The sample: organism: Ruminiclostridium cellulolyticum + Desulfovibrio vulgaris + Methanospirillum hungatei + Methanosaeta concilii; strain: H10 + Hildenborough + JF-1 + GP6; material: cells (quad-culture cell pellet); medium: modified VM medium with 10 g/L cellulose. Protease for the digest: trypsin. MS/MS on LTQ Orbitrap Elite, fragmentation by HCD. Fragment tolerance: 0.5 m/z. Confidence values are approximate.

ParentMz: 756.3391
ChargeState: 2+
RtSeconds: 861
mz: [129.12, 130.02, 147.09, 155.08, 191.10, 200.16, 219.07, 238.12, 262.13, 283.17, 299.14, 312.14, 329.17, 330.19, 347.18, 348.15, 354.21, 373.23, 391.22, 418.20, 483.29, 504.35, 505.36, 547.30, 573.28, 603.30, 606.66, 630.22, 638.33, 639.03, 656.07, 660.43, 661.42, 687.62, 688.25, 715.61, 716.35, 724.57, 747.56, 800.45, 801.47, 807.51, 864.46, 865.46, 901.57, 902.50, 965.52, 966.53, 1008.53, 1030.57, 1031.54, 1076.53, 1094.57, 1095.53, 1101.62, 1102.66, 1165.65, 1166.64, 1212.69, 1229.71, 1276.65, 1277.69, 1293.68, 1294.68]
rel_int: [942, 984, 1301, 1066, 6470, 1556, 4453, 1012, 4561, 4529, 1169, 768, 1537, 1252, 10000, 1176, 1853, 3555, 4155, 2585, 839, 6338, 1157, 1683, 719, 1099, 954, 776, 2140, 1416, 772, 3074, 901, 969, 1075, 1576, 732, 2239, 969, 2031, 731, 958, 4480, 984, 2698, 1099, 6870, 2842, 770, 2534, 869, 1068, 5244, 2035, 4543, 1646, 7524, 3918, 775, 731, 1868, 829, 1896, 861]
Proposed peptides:
1) M(ox)AQAETGM(ox)GVIEDK - 0.99
Calculated mass: 1510.6643 Da
Error: -0.5 ppm
Share of listed intensity explained: 69%
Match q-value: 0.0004
Protein match: Aldehyde-alcohol dehydrogenase (Ccel_3198, B8I0G2)
Residues: 57-70
Neutral mass: 1510.664 Da
Stretches of unproven order: M1-A2
Matched peaks: 129.12 = y1-H2O | 147.09 = y1 | 191.10 = a2 | 219.07 = b2 | 262.13 = y2 | 329.17 = b3-H2O | 347.18 = b3 | 373.23 = y3-H2O | 391.22 = y3 | 418.20 = b4 | 483.29 = y9^2+ | 504.35 = y4 | 505.36 = y4 isotope | 547.30 = b5 | 603.30 = y5 | 630.22 = b6-H2O | 660.43 = y6 | 661.42 = y6 isotope | 688.25 = b7-NH3 | 747.56 = p-H2O^2+ | 807.51 = y7 | 864.46 = y8 | 865.46 = y8 isotope | 965.52 = y9 | 966.53 = y9 isotope | 1008.53 = b10 | 1076.53 = y10-H2O | 1094.57 = y10 | 1095.53 = y10 isotope | 1165.65 = y11 | 1166.64 = y11 isotope | 1276.65 = y12-NH3 | 1277.69 = y12-NH3 isotope | 1293.68 = y12 | 1294.68 = y12 isotope